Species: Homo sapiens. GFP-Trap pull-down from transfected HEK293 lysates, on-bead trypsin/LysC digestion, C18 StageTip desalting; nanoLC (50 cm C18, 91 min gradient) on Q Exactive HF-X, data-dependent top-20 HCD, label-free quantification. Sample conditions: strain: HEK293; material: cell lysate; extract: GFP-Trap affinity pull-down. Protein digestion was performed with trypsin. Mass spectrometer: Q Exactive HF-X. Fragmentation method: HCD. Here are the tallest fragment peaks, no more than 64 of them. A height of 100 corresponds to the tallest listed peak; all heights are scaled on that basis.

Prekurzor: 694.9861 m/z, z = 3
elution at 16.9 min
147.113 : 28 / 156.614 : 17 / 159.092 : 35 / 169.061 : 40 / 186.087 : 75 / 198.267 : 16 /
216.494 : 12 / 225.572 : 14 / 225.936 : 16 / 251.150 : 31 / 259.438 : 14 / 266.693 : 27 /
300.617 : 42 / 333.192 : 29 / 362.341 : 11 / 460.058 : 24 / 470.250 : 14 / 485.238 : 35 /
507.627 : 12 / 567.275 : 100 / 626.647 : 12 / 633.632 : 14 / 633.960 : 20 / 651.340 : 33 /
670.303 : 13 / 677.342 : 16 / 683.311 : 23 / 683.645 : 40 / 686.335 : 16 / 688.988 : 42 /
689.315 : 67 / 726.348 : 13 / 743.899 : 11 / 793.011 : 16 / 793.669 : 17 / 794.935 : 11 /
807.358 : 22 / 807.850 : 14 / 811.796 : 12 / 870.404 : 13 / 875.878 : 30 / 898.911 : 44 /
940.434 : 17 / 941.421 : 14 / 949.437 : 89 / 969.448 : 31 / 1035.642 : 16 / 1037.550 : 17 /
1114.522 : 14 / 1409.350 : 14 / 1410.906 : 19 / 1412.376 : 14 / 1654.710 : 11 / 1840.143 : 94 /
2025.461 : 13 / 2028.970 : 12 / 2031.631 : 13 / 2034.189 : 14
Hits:
1. GQTGNSSRGPGDGGNRDHWK: 90%
Formula: C83H127N33O31; Calculated monoisotopic mass: 2081.9376 Da; Precursor error: -0.5 ppm; Share of listed intensity explained: 49%; Bonds covered: 8 of 19; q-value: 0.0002; From protein: Eukaryotic translation initiation factor 4B (EIF4B, P23588); Protein positions: 538-557; Species: Homo sapiens; Observed mass: 2081.936 Da
Assignments:
y1	147.113
y2	333.192
y3	470.250
y8	969.448
y8(2+)	485.238
y13(2+)	726.348
y16(2+)	870.404
y17(2+)	898.911
y18(2+)	949.437
b2	186.087
b17(2+)	807.358
b18(2+)	875.878
y4-H2O	567.275
y18-H2O(2+)	940.434
b2-NH3	169.061
precursor-H2O(3+)	688.988
precursor-NH3(3+)	689.315
imm. W	159.092